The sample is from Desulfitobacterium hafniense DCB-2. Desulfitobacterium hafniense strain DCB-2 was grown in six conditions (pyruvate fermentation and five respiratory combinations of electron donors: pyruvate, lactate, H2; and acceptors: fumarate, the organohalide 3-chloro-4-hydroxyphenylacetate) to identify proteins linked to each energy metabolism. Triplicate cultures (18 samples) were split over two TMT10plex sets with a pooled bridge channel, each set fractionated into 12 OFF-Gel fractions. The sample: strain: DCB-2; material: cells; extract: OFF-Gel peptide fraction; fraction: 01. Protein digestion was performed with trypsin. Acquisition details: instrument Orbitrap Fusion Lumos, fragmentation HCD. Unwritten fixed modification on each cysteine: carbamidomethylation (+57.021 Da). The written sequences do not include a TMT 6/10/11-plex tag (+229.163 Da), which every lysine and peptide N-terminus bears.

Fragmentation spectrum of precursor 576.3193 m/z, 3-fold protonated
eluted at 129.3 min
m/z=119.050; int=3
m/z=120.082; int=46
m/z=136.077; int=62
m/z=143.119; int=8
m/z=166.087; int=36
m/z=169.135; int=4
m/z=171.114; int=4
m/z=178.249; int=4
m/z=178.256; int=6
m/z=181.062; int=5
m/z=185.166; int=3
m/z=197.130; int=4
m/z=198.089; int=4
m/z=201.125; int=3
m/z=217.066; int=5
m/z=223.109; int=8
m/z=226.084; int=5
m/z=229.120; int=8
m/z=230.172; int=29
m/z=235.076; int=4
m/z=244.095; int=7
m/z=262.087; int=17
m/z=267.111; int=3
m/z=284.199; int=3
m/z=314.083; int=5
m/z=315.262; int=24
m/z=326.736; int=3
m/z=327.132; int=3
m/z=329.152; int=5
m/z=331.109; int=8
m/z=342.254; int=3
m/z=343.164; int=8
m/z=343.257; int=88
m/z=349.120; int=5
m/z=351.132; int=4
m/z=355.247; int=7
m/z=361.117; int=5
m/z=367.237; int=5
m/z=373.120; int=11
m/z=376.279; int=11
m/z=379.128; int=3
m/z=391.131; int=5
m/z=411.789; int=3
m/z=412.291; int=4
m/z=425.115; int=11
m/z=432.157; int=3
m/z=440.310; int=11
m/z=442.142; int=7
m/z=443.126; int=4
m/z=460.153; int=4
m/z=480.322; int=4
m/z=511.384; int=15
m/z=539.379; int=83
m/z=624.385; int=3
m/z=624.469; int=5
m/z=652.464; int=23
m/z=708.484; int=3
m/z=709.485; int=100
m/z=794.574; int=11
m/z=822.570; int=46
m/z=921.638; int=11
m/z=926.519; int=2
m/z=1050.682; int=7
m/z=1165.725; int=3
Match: IPVLGLVENM(ox)SYF
Confidence: firm
Chemical formula: C78[13C]4H128N15[15N]O22S | Monoisotopic mass: 1725.9214 Da | Matched intensity: 85% | Bond coverage: 10 of 12 | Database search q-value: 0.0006 | Source protein: Iron-sulfur cluster carrier protein (Dhaf_1985, B8FRB0) | Measured neutral mass: 1725.936 Da | Cleavage: one end was not made by the enzyme
What each peak is: 166.087 (y1), 329.152 (y2), 343.257 (b1), 440.310 (b2), 539.379 (b3), 652.464 (b4), 709.485 (b5), 822.570 (b6), 921.638 (b7), 1050.682 (b8), 315.262 (a1), 511.384 (a3), 624.469 (a4), 794.574 (a6), 143.119 (internal-LG-CO), 169.135 (internal-PV-CO), 171.114 (internal-LG), 197.130 (internal-PV), 201.125 (internal-VE-CO), 217.066 (internal-M(ox)S-H2O), 226.084 (internal-EN-H2O), 229.120 (internal-VE), 235.076 (internal-M(ox)S), 244.095 (internal-EN), 262.087 (internal-NM(ox)), 284.199 (internal-LGL), 331.109 (internal-NM(ox)S-H2O), 343.164 (internal-VEN), 349.120 (internal-NM(ox)S), 367.237 (internal-PVLG), 373.120 (internal-ENM(ox)-H2O), 391.131 (internal-ENM(ox)), 480.322 (internal-PVLGL), 120.082 (immonium F), 136.077 (immonium Y), 230.172 (intact tag)